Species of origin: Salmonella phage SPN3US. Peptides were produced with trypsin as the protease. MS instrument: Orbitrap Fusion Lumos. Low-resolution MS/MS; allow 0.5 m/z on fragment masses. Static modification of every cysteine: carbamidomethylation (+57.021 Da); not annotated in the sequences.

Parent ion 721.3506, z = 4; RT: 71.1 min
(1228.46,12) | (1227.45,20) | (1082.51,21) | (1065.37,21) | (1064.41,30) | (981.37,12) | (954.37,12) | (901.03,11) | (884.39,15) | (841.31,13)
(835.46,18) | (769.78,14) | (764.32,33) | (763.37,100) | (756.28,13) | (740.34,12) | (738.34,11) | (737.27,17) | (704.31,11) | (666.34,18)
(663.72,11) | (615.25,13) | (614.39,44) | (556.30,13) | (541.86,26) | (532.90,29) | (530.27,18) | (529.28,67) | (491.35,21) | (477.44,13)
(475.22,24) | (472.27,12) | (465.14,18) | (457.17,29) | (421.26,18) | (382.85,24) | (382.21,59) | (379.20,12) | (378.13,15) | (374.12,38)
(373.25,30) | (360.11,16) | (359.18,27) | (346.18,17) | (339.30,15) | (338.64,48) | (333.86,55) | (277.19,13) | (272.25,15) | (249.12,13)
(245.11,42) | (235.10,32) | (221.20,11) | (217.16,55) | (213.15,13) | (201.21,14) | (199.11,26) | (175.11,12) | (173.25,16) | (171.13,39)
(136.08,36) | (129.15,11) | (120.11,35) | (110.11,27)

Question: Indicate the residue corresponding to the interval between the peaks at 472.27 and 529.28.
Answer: Gap: 57.01 | Match: glycine (G) | Residue mass: 57.02

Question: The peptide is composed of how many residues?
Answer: Its length is 25 residues.

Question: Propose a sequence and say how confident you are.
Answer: TPFTEQHLQPFETVYGEDPHGLSPR
How sure: confident

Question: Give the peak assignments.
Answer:
m/z 763.37: y7
m/z 529.28: y5
m/z 382.21: y7²⁺
m/z 333.86: y6²⁺
m/z 614.39: y11²⁺
m/z 171.13: a2
m/z 136.08: imm. Y
m/z 120.11: imm. F
m/z 764.32: y7 M+1
m/z 1064.41: y10
m/z 532.90: y10²⁺ or b9-H2O²⁺
m/z 110.11: imm. H
m/z 359.18: y3
m/z 199.11: b2
m/z 541.86: b9²⁺
m/z 1082.51: b9
m/z 1065.37: y10 M+1
m/z 1227.45: y11
m/z 666.34: y6
m/z 421.26: b7²⁺
m/z 530.27: y5 M+1
m/z 346.18: b3
m/z 272.25: y2
m/z 841.31: b7
m/z 472.27: y4
m/z 175.11: y1
m/z 954.37: b8
m/z 1228.46: y11 M+1
m/z 704.31: b6
m/z 901.03: y16²⁺ or b15-H2O²⁺
m/z 663.72: y12²⁺ or b11²⁺

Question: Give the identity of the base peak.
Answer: That's y7 at m/z 763.37, in other words the last 7 residues (PHGLSPR), charge 1+.

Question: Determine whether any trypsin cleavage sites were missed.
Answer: None.